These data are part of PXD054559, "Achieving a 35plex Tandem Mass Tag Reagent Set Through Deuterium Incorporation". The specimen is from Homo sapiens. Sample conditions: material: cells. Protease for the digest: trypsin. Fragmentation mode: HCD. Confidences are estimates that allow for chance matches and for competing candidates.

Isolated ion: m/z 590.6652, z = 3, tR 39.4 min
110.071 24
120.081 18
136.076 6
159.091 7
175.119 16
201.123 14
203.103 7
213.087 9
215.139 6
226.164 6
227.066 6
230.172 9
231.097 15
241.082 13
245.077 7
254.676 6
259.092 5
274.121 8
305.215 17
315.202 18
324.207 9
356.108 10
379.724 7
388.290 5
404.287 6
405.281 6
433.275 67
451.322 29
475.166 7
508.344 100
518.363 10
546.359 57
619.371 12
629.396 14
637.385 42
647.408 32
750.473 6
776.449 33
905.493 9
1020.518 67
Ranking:
- [+304.2071]-QITEEDLEGK[+304.2071], confident
Molecular formula: C64[13C]14H130N14[15N]4O27 | Theoretical neutral mass: 1768.9704 Da | Precursor mass error: +1.9 ppm | Cleavages seen: 9 of 9 | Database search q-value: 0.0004 | Species: Homo sapiens | Precursor neutral mass: 1768.974 Da
Annotation: int(TE-CO) = 203.103 | int(TE-H2O) = 213.087 | int(IT) = 215.139 | y1^2 = 226.164 | int(ED-H2O) = 227.066 | int(TE) = 231.097 | int(EE-H2O) = 241.082 | int(ED) = 245.077 | y2^2 = 254.676 | int(EE) = 259.092 | cleaved tag = 305.215 | a1 = 405.281 | b1 = 433.275 | y1 = 451.322 | int(TEED) = 475.166 | y2 = 508.344 | a2 = 518.363 | b2 = 546.359 | y3-H2O = 619.371 | b3-H2O = 629.396 | y3 = 637.385 | b3 = 647.408 | y4 = 750.473 | b4 = 776.449 | b5 = 905.493 | b6 = 1020.518